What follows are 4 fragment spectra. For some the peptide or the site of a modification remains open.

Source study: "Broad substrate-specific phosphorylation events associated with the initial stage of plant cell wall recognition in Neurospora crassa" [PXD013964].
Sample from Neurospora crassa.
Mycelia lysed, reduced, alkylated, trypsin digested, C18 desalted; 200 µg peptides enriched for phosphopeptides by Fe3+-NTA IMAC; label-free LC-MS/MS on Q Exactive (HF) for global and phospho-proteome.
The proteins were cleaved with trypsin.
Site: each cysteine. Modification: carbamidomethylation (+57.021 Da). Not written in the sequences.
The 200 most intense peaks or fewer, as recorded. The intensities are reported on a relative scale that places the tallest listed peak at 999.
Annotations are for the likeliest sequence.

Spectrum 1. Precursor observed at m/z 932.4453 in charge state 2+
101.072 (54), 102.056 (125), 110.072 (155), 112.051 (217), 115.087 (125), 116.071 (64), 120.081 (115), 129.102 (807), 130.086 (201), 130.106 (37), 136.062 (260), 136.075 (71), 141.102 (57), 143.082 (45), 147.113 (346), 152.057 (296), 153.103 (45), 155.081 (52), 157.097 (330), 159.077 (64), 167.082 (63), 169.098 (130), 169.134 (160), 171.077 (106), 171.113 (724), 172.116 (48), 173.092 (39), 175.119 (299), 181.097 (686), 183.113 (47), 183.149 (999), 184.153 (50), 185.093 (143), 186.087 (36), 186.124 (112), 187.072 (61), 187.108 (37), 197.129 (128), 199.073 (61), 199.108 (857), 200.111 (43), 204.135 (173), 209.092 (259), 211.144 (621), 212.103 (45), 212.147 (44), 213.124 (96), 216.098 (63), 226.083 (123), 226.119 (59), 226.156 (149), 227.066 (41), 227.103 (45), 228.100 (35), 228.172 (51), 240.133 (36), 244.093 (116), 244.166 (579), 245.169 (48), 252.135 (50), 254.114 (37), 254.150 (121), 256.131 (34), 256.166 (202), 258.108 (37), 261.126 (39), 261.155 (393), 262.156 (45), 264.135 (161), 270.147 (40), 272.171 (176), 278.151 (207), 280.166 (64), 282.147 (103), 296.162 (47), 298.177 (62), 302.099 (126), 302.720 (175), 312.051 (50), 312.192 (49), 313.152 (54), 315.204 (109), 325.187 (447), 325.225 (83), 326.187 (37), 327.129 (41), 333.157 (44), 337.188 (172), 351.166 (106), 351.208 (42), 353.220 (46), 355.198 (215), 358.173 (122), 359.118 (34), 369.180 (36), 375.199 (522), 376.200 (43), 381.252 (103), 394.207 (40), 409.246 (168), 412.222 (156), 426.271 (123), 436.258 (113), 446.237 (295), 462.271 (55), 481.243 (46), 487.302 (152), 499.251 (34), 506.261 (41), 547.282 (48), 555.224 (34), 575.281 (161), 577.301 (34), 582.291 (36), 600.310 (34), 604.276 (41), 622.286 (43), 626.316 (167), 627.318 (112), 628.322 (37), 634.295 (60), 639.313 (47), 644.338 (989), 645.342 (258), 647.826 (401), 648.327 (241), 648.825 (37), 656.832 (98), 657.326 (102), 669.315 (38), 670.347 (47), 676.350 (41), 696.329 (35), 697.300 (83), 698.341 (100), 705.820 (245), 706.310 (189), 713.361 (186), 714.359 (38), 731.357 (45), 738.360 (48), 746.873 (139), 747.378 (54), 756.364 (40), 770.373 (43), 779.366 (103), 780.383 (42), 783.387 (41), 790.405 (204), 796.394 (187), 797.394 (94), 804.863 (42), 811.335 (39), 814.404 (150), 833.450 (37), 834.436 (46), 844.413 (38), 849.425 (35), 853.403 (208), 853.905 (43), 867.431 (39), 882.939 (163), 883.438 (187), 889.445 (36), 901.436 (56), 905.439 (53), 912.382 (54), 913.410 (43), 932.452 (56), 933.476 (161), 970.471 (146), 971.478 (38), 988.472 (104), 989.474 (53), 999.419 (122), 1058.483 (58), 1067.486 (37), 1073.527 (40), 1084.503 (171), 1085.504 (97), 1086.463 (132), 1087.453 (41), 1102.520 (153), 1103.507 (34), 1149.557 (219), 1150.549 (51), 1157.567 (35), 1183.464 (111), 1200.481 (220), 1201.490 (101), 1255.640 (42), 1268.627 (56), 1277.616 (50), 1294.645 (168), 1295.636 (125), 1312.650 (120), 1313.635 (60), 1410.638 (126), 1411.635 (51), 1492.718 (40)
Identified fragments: a2 129.102 | y1-17 130.086 | a2 isotope 130.106 | y1 147.113 | b2 157.097 | y2-18 186.124 | y2-17 187.108 | y2 204.135 | a3 228.172 | internal PTA-18 252.135 | internal GVP 254.150 | b3 256.166 | y3 261.155 | y3 isotope 262.156 | internal PTA 270.147 | internal PTP-18 278.151 | internal VPT-18 280.166 | internal PTP 296.162 | internal VPT 298.177 | internal TPI 312.192 | internal PIN 325.187 | a4 325.225 | internal PIN isotope 326.187 | b4 353.220 | internal GVPT 355.198 | y4-17 358.173 | y4 375.199 | y4 isotope 376.200 | internal PTPI 409.246 | internal PINS 412.222 | b5-18 436.258 | y5 446.237 | internal PINSS 499.251 | y6 547.282 | y7 644.338 | y7 isotope 645.342 | y14-98^2 656.832 | y14-17^2 697.300 | y14^2 705.820 | y8-98 713.361 | y8-98 isotope 714.359 | y16^2 804.863 | y8 811.335 | y9-98 814.404 | y10-98 901.436 | y9 912.382 | prec^2 932.452 | y11-98 988.472 | y11-98 isotope 989.474 | y10 999.419 | y11 1086.463 | y12-98 1102.520 | y12-17 1183.464 | y12 1200.481 | y12 isotope 1201.490 | y14-98 1312.650 | y14 1410.638 | y14 isotope 1411.635
Peptide: VGVPTPINSSTS(+79.97)PTANGGK - 95%
PTMs: phosphorylation on S12
Formula: C75H127N22O31P
Intensity explained: 36%
Protein match: Protein phosphatase PP2A regulatory subunit B (rgb-1, V5IPN6)
Protein positions: 404-422
Order taken from the database: V1-G2, P6-I7

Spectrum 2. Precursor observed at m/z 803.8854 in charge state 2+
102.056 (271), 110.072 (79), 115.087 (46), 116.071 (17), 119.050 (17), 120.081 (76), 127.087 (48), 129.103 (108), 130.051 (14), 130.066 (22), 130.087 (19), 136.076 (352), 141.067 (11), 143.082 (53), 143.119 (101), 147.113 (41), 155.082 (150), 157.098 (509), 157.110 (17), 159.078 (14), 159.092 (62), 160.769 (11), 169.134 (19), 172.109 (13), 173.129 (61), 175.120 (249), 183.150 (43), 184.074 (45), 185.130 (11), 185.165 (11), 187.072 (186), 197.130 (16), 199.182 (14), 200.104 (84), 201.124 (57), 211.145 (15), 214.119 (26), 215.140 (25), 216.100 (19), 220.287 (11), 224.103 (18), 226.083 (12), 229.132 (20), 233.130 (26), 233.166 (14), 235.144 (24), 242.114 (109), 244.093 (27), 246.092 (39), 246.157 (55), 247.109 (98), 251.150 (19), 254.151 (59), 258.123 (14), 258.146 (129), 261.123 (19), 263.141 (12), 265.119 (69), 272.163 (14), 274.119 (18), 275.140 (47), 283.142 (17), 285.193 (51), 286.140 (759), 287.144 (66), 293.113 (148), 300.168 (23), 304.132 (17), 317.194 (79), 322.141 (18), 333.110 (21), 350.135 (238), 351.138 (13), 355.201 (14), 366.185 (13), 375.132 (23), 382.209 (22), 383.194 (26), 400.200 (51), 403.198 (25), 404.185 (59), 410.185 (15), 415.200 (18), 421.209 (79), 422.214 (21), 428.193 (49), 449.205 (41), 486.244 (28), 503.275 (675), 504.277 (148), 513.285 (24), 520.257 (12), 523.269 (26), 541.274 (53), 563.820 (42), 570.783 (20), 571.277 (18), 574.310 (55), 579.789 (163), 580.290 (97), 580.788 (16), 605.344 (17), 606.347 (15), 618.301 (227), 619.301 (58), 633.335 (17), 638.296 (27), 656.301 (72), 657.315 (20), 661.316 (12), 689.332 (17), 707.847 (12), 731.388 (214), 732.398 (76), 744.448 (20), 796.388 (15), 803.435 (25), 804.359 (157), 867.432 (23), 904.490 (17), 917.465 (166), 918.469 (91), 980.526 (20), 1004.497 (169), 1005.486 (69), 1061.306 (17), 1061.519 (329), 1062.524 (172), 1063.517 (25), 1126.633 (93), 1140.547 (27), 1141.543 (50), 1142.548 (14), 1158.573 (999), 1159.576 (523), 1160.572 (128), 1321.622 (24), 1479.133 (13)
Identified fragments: E immonium 102.056 | internal AA-28 115.087 | internal PG-28 127.087 | a2 129.103 | Y immonium 136.076 | internal AA 143.082 | internal PG 155.082 | b2 157.098 | y1-18 157.110 | internal GE-28 159.078 | W immonium 159.092 | y1 175.120 | internal GE 187.072 | internal PGS-18 224.103 | y2-17 229.132 | internal YP-28 233.130 | internal PGS 242.114 | y2 246.157 | internal WA 258.123 | a3 258.146 | internal YP 261.123 | internal EY-28 265.119 | internal SW 274.119 | b3 286.140 | b3 isotope 287.144 | internal EY 293.113 | y3-17 300.168 | y3 317.194 | internal GEY 350.135 | internal GEY isotope 351.138 | internal WLD 415.200 | a4 421.209 | a4 isotope 422.214 | internal PGSW 428.193 | b4 449.205 | y4-17 486.244 | y4 503.275 | y4 isotope 504.277 | y10-18^2 570.783 | y10-17^2 571.277 | y10^2 579.789 | y10^2 isotope 580.290 | y10^2 2nd isotope 580.788 | y5 618.301 | y5 isotope 619.301 | internal PGSWLD 656.301 | y11^2 661.316 | y6 731.388 | y6 isotope 732.398 | y7 917.465 | y7 isotope 918.469 | y8 1004.497 | y9 1061.519 | y9 isotope 1062.524 | y10-17 1141.543 | y10-17 isotope 1142.548 | y10 1158.573 | y10 isotope 1159.576 | y10 2nd isotope 1160.572
Peptide: VGEYPGSWLDWAAR - 99%
PTMs: none
Formula: C75H103N19O21
Intensity explained: 77%
Protein match: Rhodanese domain-containing protein (NCU05279, Q7S8K6)
Protein positions: 202-215
Order taken from the database: V1-G2

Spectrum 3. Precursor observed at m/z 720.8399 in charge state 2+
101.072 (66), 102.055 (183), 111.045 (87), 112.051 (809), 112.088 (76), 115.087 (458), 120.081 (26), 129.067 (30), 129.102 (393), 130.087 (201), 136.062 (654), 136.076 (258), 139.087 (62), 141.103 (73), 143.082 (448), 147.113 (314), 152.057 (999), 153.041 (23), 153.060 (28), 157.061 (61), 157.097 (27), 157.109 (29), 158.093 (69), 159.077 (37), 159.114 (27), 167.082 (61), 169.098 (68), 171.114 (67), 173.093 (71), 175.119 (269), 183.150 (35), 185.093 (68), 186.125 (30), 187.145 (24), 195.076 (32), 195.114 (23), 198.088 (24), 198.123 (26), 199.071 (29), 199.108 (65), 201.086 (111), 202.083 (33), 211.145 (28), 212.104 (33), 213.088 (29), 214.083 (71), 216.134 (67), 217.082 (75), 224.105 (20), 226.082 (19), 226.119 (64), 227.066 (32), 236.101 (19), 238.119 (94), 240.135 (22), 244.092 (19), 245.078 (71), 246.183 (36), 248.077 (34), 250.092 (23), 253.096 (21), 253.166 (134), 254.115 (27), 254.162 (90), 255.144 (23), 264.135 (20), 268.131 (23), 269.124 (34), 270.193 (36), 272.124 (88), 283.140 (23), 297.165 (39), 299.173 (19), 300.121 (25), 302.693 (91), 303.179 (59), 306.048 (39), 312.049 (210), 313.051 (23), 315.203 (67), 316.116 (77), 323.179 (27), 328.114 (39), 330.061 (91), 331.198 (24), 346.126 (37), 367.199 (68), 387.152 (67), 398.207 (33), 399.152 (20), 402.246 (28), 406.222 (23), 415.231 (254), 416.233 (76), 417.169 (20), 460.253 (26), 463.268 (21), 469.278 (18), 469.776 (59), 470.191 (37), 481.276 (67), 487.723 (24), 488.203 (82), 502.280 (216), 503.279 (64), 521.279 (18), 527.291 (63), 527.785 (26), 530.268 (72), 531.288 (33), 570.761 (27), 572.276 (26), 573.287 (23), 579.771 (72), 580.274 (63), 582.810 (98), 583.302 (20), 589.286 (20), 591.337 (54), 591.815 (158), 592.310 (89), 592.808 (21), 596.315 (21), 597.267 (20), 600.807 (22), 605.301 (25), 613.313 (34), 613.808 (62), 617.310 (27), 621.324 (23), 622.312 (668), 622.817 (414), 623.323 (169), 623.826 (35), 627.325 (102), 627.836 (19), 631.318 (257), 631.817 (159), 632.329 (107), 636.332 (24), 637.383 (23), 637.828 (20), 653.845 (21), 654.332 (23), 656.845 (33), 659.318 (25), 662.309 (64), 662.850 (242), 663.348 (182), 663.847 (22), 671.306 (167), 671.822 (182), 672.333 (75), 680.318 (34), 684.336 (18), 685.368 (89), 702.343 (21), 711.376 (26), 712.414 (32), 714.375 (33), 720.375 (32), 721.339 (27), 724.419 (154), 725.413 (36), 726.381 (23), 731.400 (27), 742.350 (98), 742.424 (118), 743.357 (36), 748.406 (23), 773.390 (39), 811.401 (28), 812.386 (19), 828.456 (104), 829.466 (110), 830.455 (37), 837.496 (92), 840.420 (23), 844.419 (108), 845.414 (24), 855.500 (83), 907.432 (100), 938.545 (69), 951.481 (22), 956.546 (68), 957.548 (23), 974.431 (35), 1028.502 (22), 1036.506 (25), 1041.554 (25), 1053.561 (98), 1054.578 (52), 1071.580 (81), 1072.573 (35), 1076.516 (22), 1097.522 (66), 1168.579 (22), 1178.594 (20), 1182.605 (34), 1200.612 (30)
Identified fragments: E immonium 102.055 | R-17 immonium 112.088 | a2 115.087 | y1-18 129.102 | y1-17 130.087 | b2 143.082 | y1 147.113 | y2 246.183 | b3-18 254.115 | b3 272.124 | y3-18 315.203 | b4 387.152 | b5-18 470.191 | b5 488.203 | y5 597.267 | y12-98^2 636.332 | y7-98 742.424 | b8 844.419 | y8-98 855.500 | y9-98 956.546 | y9-98 isotope 957.548 | y10-98 1071.580 | b11-98 1097.522 | y11-98 1200.612
Peptide: AAEDTISRPS(+79.97)SVK - 55% / AAEDTISRPSS(+79.97)VK - 35% / AAEDTIS(+79.97)RPSSVK - 5%
Localization is not certain.
Protein match: Oxysterol binding protein (NCU10715, V5ILF2)
Protein positions: 141-153

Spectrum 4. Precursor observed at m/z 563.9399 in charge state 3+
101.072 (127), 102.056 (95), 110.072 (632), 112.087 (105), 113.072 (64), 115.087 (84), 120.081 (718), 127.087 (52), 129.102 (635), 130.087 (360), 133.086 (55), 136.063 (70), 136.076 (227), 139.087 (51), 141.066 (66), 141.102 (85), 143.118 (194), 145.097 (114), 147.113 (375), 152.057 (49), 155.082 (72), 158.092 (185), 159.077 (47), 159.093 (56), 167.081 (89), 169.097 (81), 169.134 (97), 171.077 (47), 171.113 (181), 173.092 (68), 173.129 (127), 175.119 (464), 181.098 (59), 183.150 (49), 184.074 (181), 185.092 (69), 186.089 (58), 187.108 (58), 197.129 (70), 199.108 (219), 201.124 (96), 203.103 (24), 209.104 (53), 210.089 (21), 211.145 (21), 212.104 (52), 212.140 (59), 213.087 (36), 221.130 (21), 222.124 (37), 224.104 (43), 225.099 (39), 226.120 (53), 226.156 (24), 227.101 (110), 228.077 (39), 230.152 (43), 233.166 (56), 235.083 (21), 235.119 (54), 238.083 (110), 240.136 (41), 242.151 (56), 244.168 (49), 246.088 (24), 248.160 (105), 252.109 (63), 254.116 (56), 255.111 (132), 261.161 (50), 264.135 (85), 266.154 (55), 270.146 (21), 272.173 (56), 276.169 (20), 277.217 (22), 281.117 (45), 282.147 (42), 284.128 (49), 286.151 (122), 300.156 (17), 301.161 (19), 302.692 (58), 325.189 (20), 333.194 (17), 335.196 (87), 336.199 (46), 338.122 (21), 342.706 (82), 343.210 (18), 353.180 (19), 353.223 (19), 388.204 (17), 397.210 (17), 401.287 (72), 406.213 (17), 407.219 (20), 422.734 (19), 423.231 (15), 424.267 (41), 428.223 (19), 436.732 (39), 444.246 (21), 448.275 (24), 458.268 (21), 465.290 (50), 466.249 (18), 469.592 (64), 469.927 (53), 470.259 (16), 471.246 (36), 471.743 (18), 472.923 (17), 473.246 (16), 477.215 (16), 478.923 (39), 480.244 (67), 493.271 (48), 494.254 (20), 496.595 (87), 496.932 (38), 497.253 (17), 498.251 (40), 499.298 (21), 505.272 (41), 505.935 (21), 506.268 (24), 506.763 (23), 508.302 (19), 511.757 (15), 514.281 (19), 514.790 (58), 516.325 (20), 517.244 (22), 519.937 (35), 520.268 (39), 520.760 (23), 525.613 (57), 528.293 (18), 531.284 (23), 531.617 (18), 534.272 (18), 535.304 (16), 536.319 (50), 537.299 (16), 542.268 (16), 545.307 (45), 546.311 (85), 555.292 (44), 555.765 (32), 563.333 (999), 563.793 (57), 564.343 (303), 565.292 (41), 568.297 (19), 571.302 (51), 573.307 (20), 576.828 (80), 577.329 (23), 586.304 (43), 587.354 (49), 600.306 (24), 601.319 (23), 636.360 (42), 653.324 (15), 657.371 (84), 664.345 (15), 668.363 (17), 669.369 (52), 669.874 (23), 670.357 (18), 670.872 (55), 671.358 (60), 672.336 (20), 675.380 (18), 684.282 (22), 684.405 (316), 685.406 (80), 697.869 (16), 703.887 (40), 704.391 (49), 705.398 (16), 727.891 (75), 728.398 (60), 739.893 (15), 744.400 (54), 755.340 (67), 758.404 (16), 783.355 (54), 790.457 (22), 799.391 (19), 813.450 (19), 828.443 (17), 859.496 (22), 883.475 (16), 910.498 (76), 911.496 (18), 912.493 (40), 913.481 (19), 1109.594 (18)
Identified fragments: Q immonium 101.072 | H immonium 110.072 | R-17 immonium 112.087 | y1-18 129.102 | y1-17 130.087 | y1 147.113 | a2 158.092 | y3-18^2 159.093 | b2 186.089 | y2-18 230.152 | y2 248.160 | b3-98 255.111 | internal PNL 325.189 | y3 335.196 | b6^2 338.122 | y4 448.275 | y9-18^2 499.298 | y9^2 508.302 | prec-98^3 531.284 | prec-98^3 isotope 531.617 | y5 535.304 | y10^2 576.828 | y10^2 isotope 577.329 | y12^2 669.369 | y12^2 isotope 669.874 | y13-98^2 703.887 | y13-98^2 isotope 704.391 | y8 859.496
Peptide: NAS(+79.97)GQHRPNLSISTK - 90%
PTMs: phosphorylation on S3
Formula: C66H113N24O26P
Intensity explained: 24%
Protein match: non-specific serine/threonine protein kinase (cdc15, Q1K7U1)
Protein positions: 362-376
Order taken from the database: N1-A2, G4-Q5, P8-L10